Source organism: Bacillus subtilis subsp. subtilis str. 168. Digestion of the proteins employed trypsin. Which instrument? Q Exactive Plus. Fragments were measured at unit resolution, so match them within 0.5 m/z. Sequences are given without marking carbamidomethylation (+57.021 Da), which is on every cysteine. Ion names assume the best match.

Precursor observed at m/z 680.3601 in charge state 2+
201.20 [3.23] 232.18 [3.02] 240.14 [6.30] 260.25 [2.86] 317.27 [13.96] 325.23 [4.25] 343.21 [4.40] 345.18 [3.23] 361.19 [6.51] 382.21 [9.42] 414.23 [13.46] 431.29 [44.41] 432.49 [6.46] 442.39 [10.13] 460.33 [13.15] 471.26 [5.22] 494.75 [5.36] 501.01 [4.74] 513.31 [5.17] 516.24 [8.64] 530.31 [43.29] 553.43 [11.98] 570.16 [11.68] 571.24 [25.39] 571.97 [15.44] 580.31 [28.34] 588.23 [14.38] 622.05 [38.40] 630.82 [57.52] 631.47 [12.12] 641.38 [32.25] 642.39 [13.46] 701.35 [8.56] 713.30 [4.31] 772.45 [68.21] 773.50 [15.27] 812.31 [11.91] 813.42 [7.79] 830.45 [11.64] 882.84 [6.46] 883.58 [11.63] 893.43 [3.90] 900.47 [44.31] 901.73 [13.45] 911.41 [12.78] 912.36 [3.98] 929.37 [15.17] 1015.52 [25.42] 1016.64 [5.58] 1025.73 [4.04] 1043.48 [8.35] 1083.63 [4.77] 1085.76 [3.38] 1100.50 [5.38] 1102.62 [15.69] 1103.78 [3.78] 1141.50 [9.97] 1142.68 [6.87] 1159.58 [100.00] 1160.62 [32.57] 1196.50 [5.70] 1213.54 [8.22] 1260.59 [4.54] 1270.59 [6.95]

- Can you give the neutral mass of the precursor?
  Applying (m/z − 1.00728) × 2 yields 1358.706 Da.

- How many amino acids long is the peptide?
  13 residues in total.

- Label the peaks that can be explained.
  y2 +LK 260.25
y3 +G 317.27
y4 +N 431.29
y5 +V 530.31
y7 +IE 772.45
y8 +Q 900.47
y9 +D 1015.52
y10 +S 1102.62
y11 +G 1159.58
y11(2+) 580.31
y12 +T 1260.59
y12(2+) 630.82
b2 +VT 201.20
b4 +GS 345.18
b5 +D 460.33
b6 +Q 588.23
b7 +I 701.35
b8 +E 830.45
b9 +V 929.37
b10 +N 1043.48
b11 +G 1100.50
b12 +L 1213.54
y4-17 414.23
y5-17 513.31
y11-18 1141.50
y12-18(2+) 622.05
b3-18 240.14
b6-18 570.16
b6-17 571.24
b8-18 812.31
b9-18 911.41
b11-17 1083.63
b12-17 1196.50
y7 isotope 773.50
y9 isotope 1016.64
y10 isotope 1103.78
y11-18 isotope 1142.68
y11 isotope 1160.62

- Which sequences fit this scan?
  VTGSDQIEVNGLK
Chance of being right: 99%

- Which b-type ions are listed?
  b2, b4, b5, b6, b7, b8, b9, b10, b11 and b12.

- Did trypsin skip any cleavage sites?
  The peptide contains none.

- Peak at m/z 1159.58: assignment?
  The peak at m/z 1159.58 is the ion y11, which here means the last 11 residues (GSDQIEVNGLK), charge 1+.

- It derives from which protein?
  Ribosomal large subunit pseudouridine synthase B (rluB, P35159), residues 42 to 54.